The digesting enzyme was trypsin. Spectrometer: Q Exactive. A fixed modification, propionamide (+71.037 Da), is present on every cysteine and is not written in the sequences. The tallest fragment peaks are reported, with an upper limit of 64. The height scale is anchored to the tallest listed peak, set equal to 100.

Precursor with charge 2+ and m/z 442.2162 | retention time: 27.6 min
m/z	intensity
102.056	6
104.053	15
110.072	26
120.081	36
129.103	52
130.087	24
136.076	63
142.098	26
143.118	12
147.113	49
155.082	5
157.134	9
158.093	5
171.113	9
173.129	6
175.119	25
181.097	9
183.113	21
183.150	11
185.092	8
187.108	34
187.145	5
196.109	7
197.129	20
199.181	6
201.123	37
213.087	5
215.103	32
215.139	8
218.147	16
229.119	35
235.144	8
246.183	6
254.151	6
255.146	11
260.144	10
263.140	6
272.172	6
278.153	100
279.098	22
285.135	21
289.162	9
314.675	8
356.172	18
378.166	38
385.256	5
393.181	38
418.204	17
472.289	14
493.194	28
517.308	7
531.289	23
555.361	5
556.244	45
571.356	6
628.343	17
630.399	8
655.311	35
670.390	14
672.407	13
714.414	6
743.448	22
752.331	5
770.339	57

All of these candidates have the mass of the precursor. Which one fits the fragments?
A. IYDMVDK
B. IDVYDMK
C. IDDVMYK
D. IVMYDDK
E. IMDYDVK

B.

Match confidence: very strong, 99%
Fragment ions:
278.15: y2
136.08: imm Y
770.34: y6
129.10: y1-H2O
147.11: y1
556.24: y4
393.18: y3
378.17: int(DVY)
201.12: a2
655.31: y5
229.12: b2
187.11: int(DV-CO)
215.10: int(DV)
493.19: int(DVYD)
130.09: y1-NH3
279.10: int(YD)
104.05: imm M
260.14: y2-H2O
235.14: int(VY-CO)
263.14: int(VY)
752.33: y6-H2O